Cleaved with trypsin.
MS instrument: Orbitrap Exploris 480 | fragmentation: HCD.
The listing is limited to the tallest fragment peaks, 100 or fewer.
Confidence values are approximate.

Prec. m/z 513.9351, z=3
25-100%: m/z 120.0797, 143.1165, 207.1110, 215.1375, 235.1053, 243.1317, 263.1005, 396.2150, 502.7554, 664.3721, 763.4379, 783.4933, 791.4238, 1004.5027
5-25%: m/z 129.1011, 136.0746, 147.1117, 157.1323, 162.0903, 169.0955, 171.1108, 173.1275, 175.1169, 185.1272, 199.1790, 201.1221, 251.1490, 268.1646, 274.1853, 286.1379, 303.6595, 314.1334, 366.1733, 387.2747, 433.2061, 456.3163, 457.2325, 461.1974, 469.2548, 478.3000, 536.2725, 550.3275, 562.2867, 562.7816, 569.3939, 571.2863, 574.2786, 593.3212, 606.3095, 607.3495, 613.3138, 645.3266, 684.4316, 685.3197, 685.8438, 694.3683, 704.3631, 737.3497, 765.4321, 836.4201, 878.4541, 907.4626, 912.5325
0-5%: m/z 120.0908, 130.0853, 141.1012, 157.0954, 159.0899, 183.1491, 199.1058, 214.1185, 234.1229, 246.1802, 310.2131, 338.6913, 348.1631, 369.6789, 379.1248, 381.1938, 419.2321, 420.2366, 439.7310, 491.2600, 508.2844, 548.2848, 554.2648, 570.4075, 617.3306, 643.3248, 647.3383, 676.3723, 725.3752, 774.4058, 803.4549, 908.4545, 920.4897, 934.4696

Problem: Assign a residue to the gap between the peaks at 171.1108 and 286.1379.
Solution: The distance between the peaks is 115.0271, which fits the residue mass of aspartate (D), 115.0269.

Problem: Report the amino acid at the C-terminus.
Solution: Arginine (R)

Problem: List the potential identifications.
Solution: GLDLHPAVMHFFR, very strong

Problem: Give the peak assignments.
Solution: Imm-F at 120.0797, a2 at 143.1165, b2 at 171.1108, y1 at 175.1169, int. PAV at 268.1646, b3 at 286.1379, y4^2+ at 303.6595, int. DLH at 366.1733, y11^3+ at 457.2325, y3 at 469.2548, y8^2+ at 502.7554, a5 at 508.2844, b5 at 536.2725, y9-NH3^2+ at 562.7816, y9^2+ at 571.2863, y4 at 606.3095, a7 at 676.3723, b7 at 704.3631, y5 at 737.3497, y6 at 836.4201, y7 at 907.4626, b9 at 934.4696, y8 at 1004.5027